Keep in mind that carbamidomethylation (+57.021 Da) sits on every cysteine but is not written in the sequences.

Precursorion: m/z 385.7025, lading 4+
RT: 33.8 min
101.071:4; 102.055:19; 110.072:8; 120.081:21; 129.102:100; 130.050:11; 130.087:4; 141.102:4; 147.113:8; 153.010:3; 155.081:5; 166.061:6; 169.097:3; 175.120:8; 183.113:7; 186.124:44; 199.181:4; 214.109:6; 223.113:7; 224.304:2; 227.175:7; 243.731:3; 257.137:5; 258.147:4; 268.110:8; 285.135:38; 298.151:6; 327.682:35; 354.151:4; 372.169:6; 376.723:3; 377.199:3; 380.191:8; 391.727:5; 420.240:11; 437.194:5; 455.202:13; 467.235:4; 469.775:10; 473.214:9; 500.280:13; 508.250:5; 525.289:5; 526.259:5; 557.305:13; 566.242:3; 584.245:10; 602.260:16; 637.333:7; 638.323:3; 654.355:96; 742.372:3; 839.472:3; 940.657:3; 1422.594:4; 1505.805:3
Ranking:
- FHSTEVGKPGPQQK, 0.99
Modifications: none
Elemental formula: C68H106N20O21
Mass error: -2.1 ppm
Share of listed intensity explained: 80%
Cleavages seen: 10 of 13
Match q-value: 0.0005
Species: Saccharomyces cerevisiae
Termini: one end was not made by the enzyme
Residues the ladder does not order: F1-H2, P11-Q13
Explained peaks: 101.07 (immonium Q), 102.06 (immonium E), 110.07 (immonium H), 120.08 (immonium F), 129.10 (y1-H2O), 130.09 (y1-NH3), 147.11 (y1), 155.08 (internal PG), 186.12 (internal GK), 257.14 (a2), 258.15 (y2-NH3), 285.14 (b2), 327.68 (y6(2+)), 372.17 (b3), 380.19 (internal PGPQ), 391.73 (y7(2+)), 420.24 (y8(2+)), 455.20 (b4-H2O), 469.78 (y9(2+)), 473.21 (b4), 500.28 (y4), 508.25 (internal PGPQQ), 525.29 (y10-H2O(2+)), 557.31 (y5), 584.25 (b5-H2O), 602.26 (b5), 637.33 (y6-NH3), 654.36 (y6), 839.47 (y8)

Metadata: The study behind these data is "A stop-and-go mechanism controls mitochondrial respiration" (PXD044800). The origin of the sample is Saccharomyces cerevisiae. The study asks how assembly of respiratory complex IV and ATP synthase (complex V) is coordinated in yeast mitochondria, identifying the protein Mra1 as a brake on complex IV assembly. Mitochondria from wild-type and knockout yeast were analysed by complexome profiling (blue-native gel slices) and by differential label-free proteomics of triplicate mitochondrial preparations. Conditions of this sample: material: mitochondria. The sample was digested using trypsin. Data acquired on Orbitrap Exploris 480.